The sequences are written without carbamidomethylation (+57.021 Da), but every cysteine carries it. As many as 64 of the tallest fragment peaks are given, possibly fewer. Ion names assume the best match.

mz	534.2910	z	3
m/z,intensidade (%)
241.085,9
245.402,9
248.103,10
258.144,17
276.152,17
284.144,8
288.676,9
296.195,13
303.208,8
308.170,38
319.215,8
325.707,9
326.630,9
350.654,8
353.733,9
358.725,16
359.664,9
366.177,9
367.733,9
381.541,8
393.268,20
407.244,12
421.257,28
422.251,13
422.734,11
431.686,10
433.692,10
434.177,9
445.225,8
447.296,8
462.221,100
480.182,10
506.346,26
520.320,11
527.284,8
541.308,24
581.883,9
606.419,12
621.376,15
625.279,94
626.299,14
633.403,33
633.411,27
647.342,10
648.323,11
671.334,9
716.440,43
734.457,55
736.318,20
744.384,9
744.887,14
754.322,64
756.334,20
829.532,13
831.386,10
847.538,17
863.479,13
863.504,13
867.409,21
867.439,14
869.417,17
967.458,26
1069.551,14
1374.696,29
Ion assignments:
276.152	y2
462.221	y4
625.279	y5
754.322	y6
867.409	y7
1374.696	y12
744.384	y13^2+
421.257	b4
633.411	b6
734.457	b7
367.733	b7^2+
847.538	b8
258.144	y2-18
736.318	y6-18
716.440	b7-18
358.725	b7-18^2+
829.532	b8-18
308.170	int. LGH
744.887	y13^2+ isotope
Sequence: LLGHLVTLQ(+0.98)YGEEK (0.99)
Mods: deamidation on Q9 | Chemical formula: C73H117N17O23 | Precursor error: +0.2 ppm | Matched intensity: 53% | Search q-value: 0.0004 | From protein: Large ribosomal subunit protein bL25 (rplY, B8GZU9) | Measured neutral mass: 1599.851 Da | Stretches of unproven order: G3-H4, L5-V6, G11-E12, E13-K14

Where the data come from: The sample comes from Caulobacter vibrioides NA1000. Experimental condition: strain: NA1000; material: whole cells. Digested with trypsin. The data come from timsTOF Pro.